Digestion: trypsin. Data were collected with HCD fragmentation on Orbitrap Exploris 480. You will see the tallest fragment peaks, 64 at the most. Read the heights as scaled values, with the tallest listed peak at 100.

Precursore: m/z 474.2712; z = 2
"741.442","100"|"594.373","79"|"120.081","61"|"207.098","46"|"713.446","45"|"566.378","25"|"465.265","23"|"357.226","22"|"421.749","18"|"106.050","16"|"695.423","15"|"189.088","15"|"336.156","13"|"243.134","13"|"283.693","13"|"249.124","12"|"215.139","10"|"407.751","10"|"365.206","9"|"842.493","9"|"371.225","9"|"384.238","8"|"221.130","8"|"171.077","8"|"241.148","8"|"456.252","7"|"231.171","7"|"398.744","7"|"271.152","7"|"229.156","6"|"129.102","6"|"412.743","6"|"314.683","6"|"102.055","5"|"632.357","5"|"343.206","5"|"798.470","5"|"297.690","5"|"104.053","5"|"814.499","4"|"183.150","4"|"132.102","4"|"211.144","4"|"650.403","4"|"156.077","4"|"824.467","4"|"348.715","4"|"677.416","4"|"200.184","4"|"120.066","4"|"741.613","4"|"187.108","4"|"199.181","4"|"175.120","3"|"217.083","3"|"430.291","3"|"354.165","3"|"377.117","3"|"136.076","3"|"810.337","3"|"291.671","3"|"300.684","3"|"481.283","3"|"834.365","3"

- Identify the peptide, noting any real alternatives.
  GGRLPLFTS
Estimated confidence: almost certain, 99%
Close rivals: -

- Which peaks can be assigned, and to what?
  106.050 = y1, 120.081 = immonium F, 183.150 = internal LP-CO, 189.088 = y2-H2O, 207.098 = y2, 211.144 = internal LP, 221.130 = internal FT-CO, 241.148 = b5^2, 249.124 = internal FT, 271.152 = b3, 297.690 = b6^2, 336.156 = y3-H2O, 354.165 = y3, 371.225 = b7^2, 384.238 = b4, 412.743 = b8-H2O^2, 421.749 = b8^2, 465.265 = precursor-H2O^2, 566.378 = a6, 594.373 = b6, 713.446 = a7, 741.442 = b7, 814.499 = a8, 842.493 = b8

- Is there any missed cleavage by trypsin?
  Count: 1. Location: after R3.

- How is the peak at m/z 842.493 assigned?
  You are looking at b8 at m/z 842.493, which corresponds to the first 8 residues (GGRLPLFT), charge 1+.

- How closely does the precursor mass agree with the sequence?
  Error +4.5 ppm vs. calculated m/z 474.2691.

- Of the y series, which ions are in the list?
  y1, y2 and y3.